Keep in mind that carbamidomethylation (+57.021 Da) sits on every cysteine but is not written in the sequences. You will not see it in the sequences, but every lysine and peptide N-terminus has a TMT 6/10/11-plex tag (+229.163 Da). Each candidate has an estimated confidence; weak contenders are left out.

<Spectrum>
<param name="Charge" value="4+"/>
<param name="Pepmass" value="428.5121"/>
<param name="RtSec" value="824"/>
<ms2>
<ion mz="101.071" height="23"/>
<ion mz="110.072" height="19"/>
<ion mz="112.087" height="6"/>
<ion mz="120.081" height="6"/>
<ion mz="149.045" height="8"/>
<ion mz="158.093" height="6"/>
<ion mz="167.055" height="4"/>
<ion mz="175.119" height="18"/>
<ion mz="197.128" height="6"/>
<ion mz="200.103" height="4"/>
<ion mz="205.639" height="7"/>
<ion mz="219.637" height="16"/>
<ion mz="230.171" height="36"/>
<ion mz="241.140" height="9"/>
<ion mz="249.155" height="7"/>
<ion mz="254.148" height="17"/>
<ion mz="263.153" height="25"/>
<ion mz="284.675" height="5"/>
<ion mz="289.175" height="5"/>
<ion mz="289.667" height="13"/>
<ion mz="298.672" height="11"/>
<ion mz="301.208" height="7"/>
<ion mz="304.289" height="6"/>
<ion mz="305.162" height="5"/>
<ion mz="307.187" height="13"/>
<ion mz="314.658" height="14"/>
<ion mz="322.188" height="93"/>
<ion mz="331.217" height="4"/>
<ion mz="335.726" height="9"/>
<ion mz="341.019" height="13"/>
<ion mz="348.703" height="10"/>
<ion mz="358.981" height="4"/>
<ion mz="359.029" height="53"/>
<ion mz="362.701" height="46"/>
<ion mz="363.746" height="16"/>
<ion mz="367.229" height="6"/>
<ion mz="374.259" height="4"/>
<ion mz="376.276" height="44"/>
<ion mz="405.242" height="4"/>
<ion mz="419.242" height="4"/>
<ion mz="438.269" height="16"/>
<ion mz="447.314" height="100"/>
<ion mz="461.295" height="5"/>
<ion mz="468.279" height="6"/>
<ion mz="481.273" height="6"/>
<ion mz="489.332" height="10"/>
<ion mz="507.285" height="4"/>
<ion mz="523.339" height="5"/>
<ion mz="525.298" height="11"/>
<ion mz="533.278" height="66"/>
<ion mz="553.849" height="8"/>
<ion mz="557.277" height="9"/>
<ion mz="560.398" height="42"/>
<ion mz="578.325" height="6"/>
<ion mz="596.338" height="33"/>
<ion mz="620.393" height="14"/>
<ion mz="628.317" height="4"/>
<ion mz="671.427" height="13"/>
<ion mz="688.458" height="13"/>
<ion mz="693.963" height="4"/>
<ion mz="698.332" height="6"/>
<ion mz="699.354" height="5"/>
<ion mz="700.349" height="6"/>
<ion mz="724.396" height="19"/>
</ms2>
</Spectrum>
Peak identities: 376.276 is y1; 523.339 is y2; 620.393 is y3; 489.332 is y4²⁺; 553.849 is y5²⁺; 367.229 is b1; 468.279 is b2; 110.072 is imm. H; 120.081 is imm. F; 230.171 is intact tag
Suggested sequence: HTHEKPFK (highly likely)
PTMs: only the fixed ones
Calculated monoisotopic mass: 1710.0186 Da
Precursor error: +0.4 ppm
Bonds covered: 7 of 7
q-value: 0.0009
Neutral mass: 1710.019 Da
Order taken from the database: none

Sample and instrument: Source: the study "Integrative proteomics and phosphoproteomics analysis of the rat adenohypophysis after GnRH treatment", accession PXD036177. The sample was taken from Rattus norvegicus. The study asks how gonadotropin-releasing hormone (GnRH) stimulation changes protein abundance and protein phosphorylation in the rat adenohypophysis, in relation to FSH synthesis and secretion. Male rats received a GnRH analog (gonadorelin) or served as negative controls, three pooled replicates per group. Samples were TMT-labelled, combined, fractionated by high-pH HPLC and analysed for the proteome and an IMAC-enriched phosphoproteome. Conditions of this sample: material: adenohypophysis; multiplexed conditions: negative control and GnRH (gonadorelin) treated. Cleavage enzyme: trypsin. Fragmentation: HCD; instrument: Q Exactive HF.